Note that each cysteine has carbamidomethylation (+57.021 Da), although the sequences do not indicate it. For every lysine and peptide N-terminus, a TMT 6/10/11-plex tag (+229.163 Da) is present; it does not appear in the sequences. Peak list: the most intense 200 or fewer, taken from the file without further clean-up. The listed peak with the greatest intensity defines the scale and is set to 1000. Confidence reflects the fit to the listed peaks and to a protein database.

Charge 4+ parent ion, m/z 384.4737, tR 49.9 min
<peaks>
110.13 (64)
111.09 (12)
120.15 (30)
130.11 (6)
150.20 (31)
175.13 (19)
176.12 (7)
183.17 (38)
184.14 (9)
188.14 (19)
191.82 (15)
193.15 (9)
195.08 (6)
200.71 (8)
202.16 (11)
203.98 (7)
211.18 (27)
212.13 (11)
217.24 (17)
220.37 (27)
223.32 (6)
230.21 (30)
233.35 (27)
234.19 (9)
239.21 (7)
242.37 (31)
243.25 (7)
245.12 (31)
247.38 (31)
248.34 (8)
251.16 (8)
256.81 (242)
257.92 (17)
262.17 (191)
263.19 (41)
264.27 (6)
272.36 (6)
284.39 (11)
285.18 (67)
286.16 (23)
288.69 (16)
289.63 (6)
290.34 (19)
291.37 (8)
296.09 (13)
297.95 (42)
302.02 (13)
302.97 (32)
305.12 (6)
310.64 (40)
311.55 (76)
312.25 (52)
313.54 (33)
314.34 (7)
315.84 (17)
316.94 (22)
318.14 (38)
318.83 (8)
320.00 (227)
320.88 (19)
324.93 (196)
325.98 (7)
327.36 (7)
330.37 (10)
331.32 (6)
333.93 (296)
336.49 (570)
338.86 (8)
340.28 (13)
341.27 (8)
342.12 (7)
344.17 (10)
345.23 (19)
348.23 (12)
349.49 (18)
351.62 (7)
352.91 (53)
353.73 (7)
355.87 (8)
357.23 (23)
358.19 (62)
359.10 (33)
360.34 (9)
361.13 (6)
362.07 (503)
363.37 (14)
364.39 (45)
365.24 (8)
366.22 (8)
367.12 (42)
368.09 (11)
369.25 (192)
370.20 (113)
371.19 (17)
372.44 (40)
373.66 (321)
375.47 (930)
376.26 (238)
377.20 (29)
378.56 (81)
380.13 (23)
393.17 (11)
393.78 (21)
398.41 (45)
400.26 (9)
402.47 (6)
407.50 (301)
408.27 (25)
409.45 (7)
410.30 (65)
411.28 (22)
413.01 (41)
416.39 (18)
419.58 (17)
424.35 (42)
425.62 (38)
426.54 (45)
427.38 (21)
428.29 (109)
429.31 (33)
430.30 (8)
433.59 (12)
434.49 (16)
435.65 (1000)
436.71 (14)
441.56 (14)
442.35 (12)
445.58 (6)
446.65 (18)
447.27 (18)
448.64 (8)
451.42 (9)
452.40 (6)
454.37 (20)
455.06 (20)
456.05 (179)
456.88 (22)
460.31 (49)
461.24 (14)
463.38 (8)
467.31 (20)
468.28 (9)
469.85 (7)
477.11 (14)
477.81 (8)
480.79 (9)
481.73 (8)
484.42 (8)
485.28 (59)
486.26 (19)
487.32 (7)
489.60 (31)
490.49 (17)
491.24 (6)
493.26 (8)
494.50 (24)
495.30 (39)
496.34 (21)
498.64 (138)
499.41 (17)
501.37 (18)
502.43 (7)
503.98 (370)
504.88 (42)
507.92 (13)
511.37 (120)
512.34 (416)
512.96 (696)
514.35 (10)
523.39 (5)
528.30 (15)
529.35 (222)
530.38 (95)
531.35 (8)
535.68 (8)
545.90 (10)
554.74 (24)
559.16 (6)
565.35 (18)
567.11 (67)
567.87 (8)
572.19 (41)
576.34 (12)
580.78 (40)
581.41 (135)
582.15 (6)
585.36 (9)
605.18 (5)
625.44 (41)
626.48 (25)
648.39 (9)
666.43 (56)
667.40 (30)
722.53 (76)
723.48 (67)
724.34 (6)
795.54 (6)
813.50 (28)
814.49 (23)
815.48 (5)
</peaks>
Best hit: PTTHFPLHLSR
Probability correct: 99%
Formula: C68[13C]4H112N19[15N]O17
Calculated monoisotopic mass: 1533.8619 Da
Intensity explained: 44%
Bond coverage: 7 of 10
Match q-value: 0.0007
Protein's organism: Homo sapiens
Order taken from the database: P1-T2, H8-L9, S10-R11
Fragment annotation: {"110.13": "imm(H)", "120.15": "imm(F)", "256.81": "y4^2", "262.17": "y2", "333.93": "b4^2", "336.49": "y8^3", "357.23": "y3-18", "362.07": "y6^2", "407.50": "b5^2", "410.30": "b2-18", "411.28": "b2-18 iso1", "428.29": "b2", "429.31": "b2 iso1", "435.65": "y7^2", "456.05": "b6^2", "503.98": "y8^2", "511.37": "b3-18", "512.34": "y4", "529.35": "b3", "530.38": "b3 iso1", "625.44": "y5", "666.43": "b4", "667.40": "b4 iso1", "722.53": "y6", "813.50": "b5"}

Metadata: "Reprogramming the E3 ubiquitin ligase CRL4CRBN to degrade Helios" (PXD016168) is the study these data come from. Source species: Homo sapiens. The proteins underwent trypsin digestion. Recorded with CID fragmentation (instrument: Orbitrap Fusion Lumos). Fragment masses are of low resolution, good to about 0.5 m/z.